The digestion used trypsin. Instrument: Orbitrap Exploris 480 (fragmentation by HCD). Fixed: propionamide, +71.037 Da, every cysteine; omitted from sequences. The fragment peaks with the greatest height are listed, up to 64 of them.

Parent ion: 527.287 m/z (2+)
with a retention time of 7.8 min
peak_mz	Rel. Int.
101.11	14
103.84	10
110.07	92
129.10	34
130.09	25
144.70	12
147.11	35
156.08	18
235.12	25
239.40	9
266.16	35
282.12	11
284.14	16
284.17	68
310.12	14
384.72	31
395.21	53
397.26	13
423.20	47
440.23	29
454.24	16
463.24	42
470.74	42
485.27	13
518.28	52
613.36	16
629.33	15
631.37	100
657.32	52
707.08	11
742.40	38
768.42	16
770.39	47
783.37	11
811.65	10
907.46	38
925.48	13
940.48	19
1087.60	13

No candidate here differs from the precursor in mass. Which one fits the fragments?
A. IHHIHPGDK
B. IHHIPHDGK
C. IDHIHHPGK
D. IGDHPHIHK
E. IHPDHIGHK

It is D, IGDHPHIHK. Ion matches (b and y): 5 for A, 5 for B, 5 for C, 13 for D and 8 for E.

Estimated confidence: secure, 99%
Peak annotations:
- 147.11: y1
- 284.17: y2
- 397.26: y3
- 631.37: y5
- 768.42: y6
- 384.72: y6++
- 940.48: y8
- 470.74: y8++
- 423.20: b4
- 657.32: b6
- 770.39: b7
- 907.46: b8
- 454.24: b8++
- 129.10: y1-H2O
- 130.09: y1-NH3
- 266.16: y2-H2O
- 395.21: a4
- 742.40: a7
- 518.28: p-H2O++
- 235.12: internal HP
- 310.12: internal GDH
- 101.11: K immonium
- 110.07: H immonium